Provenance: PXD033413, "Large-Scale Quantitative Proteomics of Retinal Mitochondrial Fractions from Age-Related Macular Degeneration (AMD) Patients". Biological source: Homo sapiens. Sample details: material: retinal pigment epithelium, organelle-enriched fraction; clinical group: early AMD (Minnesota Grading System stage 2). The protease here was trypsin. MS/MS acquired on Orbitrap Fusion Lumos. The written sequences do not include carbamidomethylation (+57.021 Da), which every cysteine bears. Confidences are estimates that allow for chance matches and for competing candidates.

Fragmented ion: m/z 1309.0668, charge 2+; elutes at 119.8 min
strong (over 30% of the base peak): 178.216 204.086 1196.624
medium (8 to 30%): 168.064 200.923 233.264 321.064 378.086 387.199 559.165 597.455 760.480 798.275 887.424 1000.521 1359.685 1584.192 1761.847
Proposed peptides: {"CCGVTDYTDWYPVLGENTVPDR": 0.90}
Theoretical neutral mass: 2616.1261 Da | Error: -2.7 ppm | Intensity explained: 47% | Cleavages seen: 8 of 21 | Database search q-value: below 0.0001 | Protein's organism: Homo sapiens | Measured neutral mass: 2616.119 Da
Peak annotations: b_2 at 321.064 | b_3 at 378.086 | y_3 at 387.199 | y_8 at 887.424 | y_9 at 1000.521 | y_11 at 1196.624 | y_12 at 1359.685 | y_15 at 1761.847